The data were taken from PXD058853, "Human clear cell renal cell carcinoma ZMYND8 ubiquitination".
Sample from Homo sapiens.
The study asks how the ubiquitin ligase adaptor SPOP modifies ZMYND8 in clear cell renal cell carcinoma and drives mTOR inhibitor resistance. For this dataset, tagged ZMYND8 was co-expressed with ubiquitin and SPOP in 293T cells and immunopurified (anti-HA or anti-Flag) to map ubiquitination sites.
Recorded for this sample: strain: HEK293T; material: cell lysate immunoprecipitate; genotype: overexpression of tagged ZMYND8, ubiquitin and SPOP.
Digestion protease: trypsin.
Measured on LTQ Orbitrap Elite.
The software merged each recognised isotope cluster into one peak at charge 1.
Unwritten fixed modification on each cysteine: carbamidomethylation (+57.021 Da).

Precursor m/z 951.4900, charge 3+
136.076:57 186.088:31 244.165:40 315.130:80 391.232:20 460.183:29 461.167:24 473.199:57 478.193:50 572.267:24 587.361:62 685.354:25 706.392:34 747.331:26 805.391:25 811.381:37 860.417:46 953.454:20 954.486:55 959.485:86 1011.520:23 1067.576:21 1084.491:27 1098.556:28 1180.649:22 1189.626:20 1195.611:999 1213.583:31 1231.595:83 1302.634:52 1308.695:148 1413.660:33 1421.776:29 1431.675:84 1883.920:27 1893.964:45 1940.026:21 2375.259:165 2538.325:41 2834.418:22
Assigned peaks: 136.076 (Y immonium), 186.088 (b2), 244.165 (y2), 315.130 (b3), 391.232 (y3), 460.183 (b4-H2O), 461.167 (b4-NH3), 478.193 (b4), 587.361 (y5), 747.331 (b7), 860.417 (b8), 959.485 (b9), 1011.520 (y9), 1098.556 (y10), 1195.611 (y11), 1213.583 (b12-H2O), 1231.595 (b12), 1302.634 (b13), 1308.695 (y12), 1413.660 (b14-H2O), 1421.776 (y13), 1431.675 (b14), 1893.964 (y18), 2375.259 (y23), 2538.325 (y24)
Rank 1: QGEYPATLVSQGAEIIPSGTEHPVFPK
Match confidence: almost certain
Alternatives: none
Modifications: none
Chemical formula: C129H198N32O41
Theoretical neutral mass: 2851.4392 Da
Explained intensity: 84%
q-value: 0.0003
Protein match: FMR1-interacting protein NUFIP2 (NUFIP2, Q7Z417)
Cleavage: one end was not made by the enzyme
Residues whose order the peaks leave open: Q1-G2, P5-T7, S10-G12, G19-H22, P23-V24, P26-K27